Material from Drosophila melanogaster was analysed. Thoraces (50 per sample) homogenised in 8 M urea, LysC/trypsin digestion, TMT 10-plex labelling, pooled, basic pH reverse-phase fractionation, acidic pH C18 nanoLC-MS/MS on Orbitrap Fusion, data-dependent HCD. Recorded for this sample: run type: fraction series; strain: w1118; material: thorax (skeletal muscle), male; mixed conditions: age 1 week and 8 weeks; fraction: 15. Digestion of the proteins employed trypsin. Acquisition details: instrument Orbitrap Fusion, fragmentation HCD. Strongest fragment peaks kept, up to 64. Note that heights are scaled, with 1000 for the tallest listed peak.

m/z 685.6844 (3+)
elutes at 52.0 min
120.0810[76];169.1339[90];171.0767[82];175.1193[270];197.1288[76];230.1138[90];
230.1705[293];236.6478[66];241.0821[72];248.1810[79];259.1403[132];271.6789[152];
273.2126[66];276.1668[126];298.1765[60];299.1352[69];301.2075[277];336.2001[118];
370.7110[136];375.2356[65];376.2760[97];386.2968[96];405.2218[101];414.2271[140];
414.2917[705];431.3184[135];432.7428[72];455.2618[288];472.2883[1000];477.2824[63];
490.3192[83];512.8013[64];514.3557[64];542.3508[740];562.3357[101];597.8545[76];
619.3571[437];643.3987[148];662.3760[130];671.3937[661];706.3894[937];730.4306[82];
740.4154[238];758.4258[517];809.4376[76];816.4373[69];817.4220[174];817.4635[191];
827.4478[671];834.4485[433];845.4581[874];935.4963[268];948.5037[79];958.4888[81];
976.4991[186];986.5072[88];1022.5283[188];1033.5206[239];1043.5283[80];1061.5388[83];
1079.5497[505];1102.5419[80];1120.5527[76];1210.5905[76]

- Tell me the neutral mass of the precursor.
  Computed: 2054.031 Da. Method: (m/z − 1.00728) × 3.

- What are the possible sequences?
  (tmt)-AIQESSMGSTQSFPVTR (almost certain)

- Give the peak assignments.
  120.0810 [F immonium], 169.1339 [PV-28 internal], 175.1193 [y1], 197.1288 [PV internal], 230.1138 [TQ internal], 230.1705 [whole tag], 236.6478 [y4^2+], 259.1403 [y2-17], 273.2126 [a1], 276.1668 [y2], 298.1765 [PVT internal], 301.2075 [b1], 375.2356 [y3], 386.2968 [a2], 414.2917 [b2], 455.2618 [y4-17], 472.2883 [y4], 514.3557 [a3], 542.3508 [b3], 619.3571 [y5], 643.3987 [a4], 671.3937 [b4], 706.3894 [y6], 730.4306 [a5], 740.4154 [b5-18], 758.4258 [b5], 816.4373 [y7-18], 817.4220 [y7-17], 817.4635 [a6], 827.4478 [b6-18], 834.4485 [y7], 845.4581 [b6], 935.4963 [y8], 948.5037 [a7], 958.4888 [b7-18], 976.4991 [b7], 1022.5283 [y9], 1033.5206 [b8], 1061.5388 [y10-18], 1079.5497 [y10], 1102.5419 [b9-18], 1120.5527 [b9], 1210.5905 [y11]

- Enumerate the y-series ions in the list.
  y1, y2, y3, y4, y5, y6, y7, y8, y9, y10 and y11.